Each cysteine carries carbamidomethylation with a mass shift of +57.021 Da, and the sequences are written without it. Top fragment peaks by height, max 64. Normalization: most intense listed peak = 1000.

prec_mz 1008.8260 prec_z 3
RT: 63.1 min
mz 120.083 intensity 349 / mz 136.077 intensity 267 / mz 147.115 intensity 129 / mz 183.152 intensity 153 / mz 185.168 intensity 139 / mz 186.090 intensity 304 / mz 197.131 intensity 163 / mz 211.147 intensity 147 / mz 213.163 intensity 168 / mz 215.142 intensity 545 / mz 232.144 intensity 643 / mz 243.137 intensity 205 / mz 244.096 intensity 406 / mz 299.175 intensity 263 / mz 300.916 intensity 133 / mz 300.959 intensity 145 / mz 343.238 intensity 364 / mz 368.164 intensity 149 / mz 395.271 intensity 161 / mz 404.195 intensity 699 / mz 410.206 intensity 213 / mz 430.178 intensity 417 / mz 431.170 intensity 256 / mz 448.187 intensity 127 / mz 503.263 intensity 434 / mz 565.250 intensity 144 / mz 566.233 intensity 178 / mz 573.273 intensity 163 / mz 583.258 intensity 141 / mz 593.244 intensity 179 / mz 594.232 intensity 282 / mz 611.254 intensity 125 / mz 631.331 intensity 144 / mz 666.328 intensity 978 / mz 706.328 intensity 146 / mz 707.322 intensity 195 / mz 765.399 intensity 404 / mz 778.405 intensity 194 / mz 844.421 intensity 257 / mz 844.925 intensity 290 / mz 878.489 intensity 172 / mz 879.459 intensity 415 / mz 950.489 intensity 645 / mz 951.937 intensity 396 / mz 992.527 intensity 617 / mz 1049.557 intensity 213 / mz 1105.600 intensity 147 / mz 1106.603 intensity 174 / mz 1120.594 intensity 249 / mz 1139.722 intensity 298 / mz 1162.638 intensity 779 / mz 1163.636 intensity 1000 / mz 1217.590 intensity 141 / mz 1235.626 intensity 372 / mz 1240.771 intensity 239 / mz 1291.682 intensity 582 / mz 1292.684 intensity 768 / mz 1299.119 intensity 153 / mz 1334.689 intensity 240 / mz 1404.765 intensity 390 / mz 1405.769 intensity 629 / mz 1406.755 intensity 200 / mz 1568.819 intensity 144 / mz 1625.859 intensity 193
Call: EIGQYCQEN(deam)GHLFLVDAVATFCGAPVK [0.75]; else none of these [0.25]
Neutral mass: 3023.456 Da
Peaks accounted for:
y1 147.115
y3 343.238
y6 631.331
y7 778.405
y8 879.459
y9 950.489
y10 1049.557
y11 1120.594
y12 1235.626
y13 1334.689
y22++ 1217.590
y23++ 1299.119
b2 243.137
b4-H2O 410.206
b5-H2O 573.273
a2 215.142
int. IGQ 299.175
imm F 120.083
imm Y 136.077

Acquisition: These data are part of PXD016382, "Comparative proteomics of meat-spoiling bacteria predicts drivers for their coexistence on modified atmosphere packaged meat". Sample details: material: bacterial cells; medium: meat simulation medium; time: exponential growth phase. Protease for the digest: trypsin. The instrument in this experiment was Q Exactive HF-X; ions were fragmented by HCD.